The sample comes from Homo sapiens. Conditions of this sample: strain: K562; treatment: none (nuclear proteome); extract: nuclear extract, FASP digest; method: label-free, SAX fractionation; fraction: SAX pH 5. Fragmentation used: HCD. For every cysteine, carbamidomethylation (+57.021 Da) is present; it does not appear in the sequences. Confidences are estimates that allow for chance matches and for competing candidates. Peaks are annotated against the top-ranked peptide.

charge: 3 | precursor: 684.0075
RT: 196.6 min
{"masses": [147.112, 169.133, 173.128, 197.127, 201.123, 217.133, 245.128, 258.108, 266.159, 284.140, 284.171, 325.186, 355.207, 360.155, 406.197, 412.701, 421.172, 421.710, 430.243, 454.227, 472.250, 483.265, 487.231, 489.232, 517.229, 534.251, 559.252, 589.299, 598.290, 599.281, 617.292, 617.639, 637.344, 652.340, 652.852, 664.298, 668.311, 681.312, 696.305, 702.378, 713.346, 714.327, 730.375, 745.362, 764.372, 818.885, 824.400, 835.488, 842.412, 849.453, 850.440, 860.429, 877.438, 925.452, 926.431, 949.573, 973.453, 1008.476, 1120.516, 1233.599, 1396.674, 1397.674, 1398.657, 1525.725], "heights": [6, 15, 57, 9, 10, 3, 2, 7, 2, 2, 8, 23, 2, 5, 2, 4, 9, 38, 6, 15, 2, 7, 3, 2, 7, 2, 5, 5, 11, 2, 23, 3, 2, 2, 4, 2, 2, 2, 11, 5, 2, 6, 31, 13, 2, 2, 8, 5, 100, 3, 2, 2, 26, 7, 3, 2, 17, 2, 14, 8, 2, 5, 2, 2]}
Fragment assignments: y1 +K = 147.112, y2 +H = 284.171, y3 +A = 355.207, y4 +Q = 483.265, y5 +D = 598.290, y6 +F = 745.362, y7 +P = 842.412, y7 2+ = 421.710, y8 +M = 973.453, y8 2+ = 487.231, y9 +F = 1120.516, y10 +L = 1233.599, y11 +Y = 1396.674, y15 2+ = 925.452, b2 +SL = 201.123, y2-H2O = 266.159, y7-H2O = 824.400, y7-H2O 2+ = 412.701, a2 = 173.128, PV-CO internal = 169.133, PV internal = 197.127, PF-CO internal = 217.133, PF internal = 245.128, QE internal = 258.108, PVQ internal = 325.186, PFD internal = 360.155, EYL internal = 406.197, QEY internal = 421.172, PVQE internal = 454.227, QEYL internal = 534.251, PFDQA internal = 559.252, PVQEY internal = 617.292, PFDQAH internal = 696.305, PVQEYL internal = 730.375
Candidate peptides: {"SLPVQEYLFMPFDQAHK": "firm, 99%"}
Mods: none; Elemental formula: C96H140N22O26S; Calculated monoisotopic mass: 2049.0030 Da; Intensity explained: 81%; Bonds covered: 12 of 16; Organism: Homo sapiens; Residues the ladder does not order: S1-L2, P3-E6